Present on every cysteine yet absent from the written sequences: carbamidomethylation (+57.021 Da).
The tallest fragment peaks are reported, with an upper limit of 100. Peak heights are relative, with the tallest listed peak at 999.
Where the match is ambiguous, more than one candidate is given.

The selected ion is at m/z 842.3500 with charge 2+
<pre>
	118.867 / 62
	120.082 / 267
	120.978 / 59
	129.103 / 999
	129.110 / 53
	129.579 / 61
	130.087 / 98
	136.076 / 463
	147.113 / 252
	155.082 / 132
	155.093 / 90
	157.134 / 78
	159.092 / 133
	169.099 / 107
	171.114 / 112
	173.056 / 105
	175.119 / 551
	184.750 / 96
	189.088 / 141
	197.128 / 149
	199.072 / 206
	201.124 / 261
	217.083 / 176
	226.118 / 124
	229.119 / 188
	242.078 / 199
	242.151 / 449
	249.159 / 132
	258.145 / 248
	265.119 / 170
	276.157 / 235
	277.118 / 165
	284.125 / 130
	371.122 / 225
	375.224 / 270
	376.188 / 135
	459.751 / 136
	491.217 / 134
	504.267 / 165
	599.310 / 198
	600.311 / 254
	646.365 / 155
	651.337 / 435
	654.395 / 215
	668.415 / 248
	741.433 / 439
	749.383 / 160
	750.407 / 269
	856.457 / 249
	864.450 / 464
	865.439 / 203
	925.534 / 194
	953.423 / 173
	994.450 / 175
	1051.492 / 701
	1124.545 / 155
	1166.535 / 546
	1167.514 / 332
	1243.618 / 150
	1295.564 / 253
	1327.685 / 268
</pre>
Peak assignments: 147.113 y1+ +K; 276.157 y2+ +E; 375.224 y3+ +V; 504.267 y4+ +E; 651.337 y5+ +F; 750.407 y6+ +V; 865.439 y7+ +D; 1051.492 y9+ +GE; 1166.535 y10+ +D; 1295.564 y11+ +E; 173.056 b2+ +GD; 129.103 y1-H2O+; 130.087 y1-NH3+; 258.145 y2-H2O+; 242.078 b3-H2O+; 371.122 b4-H2O+; 376.188 internal VFE; 491.217 internal EDVF; 120.082 immonium F
Top candidate: GDSEEDGEDVFEVEK
Assignment confidence: 0.99
Elemental formula: C69H102N16O33; Calculated mass: 1682.6795 Da; Matched intensity: 41%; Cleavages seen: 11 of 14; Source protein: M-phase phosphoprotein 8 (MPHOSPH8, Q99549); Precursor neutral mass: 1682.685 Da; Order not fixed by the main ion series: G1-D2, S3-E4, G7-E8

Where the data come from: The sample was sourced from Homo sapiens. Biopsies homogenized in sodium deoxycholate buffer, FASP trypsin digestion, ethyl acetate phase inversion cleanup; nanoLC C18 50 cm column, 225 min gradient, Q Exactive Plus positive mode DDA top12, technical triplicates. Sample conditions: material: colon mucosa biopsy (sigmoid); clinical group: ulcerative colitis (non-inflamed tissue); method: nanoLC C18, Q Exactive Plus, positive DDA, label-free. Peptide fragmentation: HCD.